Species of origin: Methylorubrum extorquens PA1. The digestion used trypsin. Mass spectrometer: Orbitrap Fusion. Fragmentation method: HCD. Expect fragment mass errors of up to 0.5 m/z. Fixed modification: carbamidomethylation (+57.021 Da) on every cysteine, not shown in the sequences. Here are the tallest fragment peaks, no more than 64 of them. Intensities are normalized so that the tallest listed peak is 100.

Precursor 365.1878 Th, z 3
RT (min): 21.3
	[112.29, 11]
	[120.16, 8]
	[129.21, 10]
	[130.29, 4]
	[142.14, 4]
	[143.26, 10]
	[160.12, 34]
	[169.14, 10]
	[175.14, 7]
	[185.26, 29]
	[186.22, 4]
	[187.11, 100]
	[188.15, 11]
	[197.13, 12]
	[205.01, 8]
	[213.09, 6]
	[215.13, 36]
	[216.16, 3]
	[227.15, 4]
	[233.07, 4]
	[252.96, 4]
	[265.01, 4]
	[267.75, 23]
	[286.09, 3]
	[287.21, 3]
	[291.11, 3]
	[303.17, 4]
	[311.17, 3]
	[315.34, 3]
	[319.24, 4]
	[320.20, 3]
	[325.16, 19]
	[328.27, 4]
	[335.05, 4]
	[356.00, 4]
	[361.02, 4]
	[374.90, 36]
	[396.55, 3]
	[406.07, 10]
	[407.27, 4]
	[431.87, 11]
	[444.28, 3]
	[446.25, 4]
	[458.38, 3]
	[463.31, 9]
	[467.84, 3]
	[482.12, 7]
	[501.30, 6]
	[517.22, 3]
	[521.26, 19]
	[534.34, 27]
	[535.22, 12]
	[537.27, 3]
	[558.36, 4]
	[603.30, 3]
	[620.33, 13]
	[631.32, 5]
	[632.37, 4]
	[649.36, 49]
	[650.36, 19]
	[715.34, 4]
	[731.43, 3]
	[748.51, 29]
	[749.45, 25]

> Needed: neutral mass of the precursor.
Computed: 1092.542 Da. Method: (m/z − 1.00728) × 3.

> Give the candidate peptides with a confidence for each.
MTIVDACRK
Probability correct: 0.99

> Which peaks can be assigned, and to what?
y1-H2O (129.21) | a2 (205.01) | b2-H2O (215.13) | b2 (233.07) | y4++ (267.75) | y2 (303.17) | y5++ (325.16) | b3-H2O (328.27) | y6++ (374.90) | y3 (463.31) | y4 (534.34) | y4 M+1 (535.22) | y5 (649.36) | y5 M+1 (650.36) | y6 (748.51)

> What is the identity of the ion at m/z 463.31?
Ion y3 is the peak at m/z 463.31: the last 3 residues (CRK), charge 1+.

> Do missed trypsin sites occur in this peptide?
1, located after R8.

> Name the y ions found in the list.
y2, y3, y4, y5 and y6.